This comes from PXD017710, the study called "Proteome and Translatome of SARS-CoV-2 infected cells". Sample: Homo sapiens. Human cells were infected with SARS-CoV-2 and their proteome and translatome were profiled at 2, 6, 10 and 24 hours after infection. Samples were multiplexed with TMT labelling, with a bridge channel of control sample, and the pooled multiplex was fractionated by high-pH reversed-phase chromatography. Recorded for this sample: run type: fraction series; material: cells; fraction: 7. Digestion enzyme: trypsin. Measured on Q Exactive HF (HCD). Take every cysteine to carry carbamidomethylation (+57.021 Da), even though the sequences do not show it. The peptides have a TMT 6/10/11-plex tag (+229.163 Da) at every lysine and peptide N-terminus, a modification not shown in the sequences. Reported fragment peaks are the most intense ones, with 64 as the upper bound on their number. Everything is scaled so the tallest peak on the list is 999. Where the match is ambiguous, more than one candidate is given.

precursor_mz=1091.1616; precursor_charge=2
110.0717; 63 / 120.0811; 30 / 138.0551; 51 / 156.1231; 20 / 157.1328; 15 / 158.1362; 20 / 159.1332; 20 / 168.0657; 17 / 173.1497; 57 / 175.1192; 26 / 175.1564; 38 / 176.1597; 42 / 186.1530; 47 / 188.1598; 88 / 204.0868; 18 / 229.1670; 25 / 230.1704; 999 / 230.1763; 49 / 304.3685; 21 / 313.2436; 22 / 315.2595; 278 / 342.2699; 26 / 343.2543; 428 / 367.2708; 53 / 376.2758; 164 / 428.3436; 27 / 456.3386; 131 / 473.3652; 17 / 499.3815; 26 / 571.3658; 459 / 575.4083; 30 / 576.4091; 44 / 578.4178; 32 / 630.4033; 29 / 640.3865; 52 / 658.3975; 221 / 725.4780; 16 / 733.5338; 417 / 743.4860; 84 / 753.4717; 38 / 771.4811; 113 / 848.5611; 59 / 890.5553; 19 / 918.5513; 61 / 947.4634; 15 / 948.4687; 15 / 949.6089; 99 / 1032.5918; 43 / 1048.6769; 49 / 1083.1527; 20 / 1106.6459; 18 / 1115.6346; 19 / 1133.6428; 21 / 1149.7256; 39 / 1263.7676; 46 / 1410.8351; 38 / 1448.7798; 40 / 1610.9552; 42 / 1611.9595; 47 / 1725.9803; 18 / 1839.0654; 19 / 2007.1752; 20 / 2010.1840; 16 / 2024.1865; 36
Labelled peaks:
immonium F: 120.0811
whole tag: 230.1704
a1: 315.2595
b1: 343.2543
y1: 376.2758
a2: 428.3436
b2: 456.3386
b3: 571.3658
a4: 630.4033
b4-H2O: 640.3865
b4: 658.3975
y2: 733.5338
a5: 743.4860
b5-H2O: 753.4717
b5: 771.4811
y3: 848.5611
a6: 890.5553
b6: 918.5513
y4: 949.6089
b7: 1032.5918
y5: 1048.6769
b8-H2O: 1115.6346
b8: 1133.6428
y6: 1149.7256
y7: 1263.7676
y8: 1410.8351
b11: 1448.7798
y10: 1610.9552
y10 M+1: 1611.9595
y11: 1725.9803
y12: 1839.0654
Sequence: IIDSLFNTVTDKK
Est. probability: 99%
Competing matches: none found
Calculated monoisotopic mass: 2180.3025 Da
Mass error: +2.8 ppm
Explained intensity: 80%
Cleavages seen: 12 of 12
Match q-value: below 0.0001
Protein's organism: Homo sapiens
Stretches of unproven order: none